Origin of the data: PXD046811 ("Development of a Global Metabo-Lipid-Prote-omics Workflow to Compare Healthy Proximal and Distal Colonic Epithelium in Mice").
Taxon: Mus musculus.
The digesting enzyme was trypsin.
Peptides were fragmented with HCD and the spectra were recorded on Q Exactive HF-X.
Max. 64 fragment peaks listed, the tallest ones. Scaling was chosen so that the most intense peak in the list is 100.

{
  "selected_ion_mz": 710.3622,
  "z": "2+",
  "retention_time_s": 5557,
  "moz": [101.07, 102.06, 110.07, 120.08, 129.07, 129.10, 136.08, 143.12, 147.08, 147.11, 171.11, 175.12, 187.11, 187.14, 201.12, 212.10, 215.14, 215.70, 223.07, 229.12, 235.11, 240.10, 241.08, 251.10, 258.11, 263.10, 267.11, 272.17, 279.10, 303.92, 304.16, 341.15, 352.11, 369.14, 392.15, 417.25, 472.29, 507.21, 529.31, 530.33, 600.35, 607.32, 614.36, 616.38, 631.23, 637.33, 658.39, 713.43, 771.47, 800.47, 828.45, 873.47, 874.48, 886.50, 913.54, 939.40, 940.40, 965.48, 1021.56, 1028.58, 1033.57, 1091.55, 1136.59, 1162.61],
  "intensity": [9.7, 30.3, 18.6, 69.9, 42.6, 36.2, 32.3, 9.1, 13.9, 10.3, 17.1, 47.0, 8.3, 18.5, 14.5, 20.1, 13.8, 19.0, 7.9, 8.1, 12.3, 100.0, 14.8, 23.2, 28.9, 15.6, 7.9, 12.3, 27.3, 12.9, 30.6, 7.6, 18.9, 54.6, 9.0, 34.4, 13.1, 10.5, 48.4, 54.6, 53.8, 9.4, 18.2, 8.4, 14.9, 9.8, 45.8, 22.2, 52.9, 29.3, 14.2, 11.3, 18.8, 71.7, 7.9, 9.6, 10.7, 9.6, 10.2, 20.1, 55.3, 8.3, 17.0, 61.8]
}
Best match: EQEFDLQLLER
Posterior probability: 99%
Other possibilities: n/a
Modified residues: none | Calculated mass: 1418.7042 Da | Mass error: +4.0 ppm | Explained intensity: 52% | Neutral mass: 1418.710 Da | Order taken from the database: E1-Q2
Fragment matches:
- 101.07: Q immonium
- 102.06: a(1)
- 120.08: F immonium
- 175.12: y(1)
- 201.12: int DL-CO
- 229.12: int DL
- 235.11: int FD-CO
- 240.10: b(2)-H2O
- 258.11: b(2)
- 263.10: int FD
- 304.16: y(2)
- 369.14: b(3)-H2O
- 392.15: int EFD
- 417.25: y(3)
- 530.33: y(4)
- 631.23: b(5)-H2O
- 658.39: y(5)
- 771.47: y(6)
- 886.50: y(7)
- 1033.57: y(8)
- 1162.61: y(9)
Likely also present: EHINLGC[Carbamidomethyl]DVDFDIAGPSIR, 3+, precursor 710.01. Ions: b(2) 267.11, y(4) 472.29, y(5) 529.31, y(6) 600.35, b(5) 607.32, y(7) 713.43, y(8) 828.45, b(8) 939.40